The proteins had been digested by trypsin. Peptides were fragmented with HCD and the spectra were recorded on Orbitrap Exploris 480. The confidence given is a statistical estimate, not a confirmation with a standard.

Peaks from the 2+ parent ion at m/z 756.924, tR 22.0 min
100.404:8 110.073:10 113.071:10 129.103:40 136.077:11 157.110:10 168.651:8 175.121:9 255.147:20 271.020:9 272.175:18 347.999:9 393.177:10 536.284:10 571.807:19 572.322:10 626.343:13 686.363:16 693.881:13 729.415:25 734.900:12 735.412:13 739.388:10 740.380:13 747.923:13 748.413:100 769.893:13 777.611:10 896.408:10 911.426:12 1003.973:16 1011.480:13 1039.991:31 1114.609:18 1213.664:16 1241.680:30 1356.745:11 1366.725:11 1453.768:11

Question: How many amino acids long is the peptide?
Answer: It contains 14 residues.

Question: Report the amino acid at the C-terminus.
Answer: R = arginine.

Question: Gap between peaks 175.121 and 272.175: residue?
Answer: The distance between the peaks is 97.054, which fits the residue mass of proline (P), 97.053.

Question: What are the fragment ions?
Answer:
y1 +R: 175.121
y2 +P: 272.175
y11: 1114.609
y13 +LE: 1356.745
b6: 686.363
b10++: 536.284
b11++ +A: 571.807
b12 +V: 1241.680
y1-H2O: 157.110
y2-NH3: 255.147
b7-H2O: 739.388
b7-NH3: 740.380
precursor-H2O++: 747.923
precursor-NH3++: 748.413

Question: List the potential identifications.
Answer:
1. RLEVGMATVNAVPR (confident, 99%)

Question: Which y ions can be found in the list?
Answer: y1, y2, y11 and y13.

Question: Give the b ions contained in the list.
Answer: b6, b10, b11 and b12.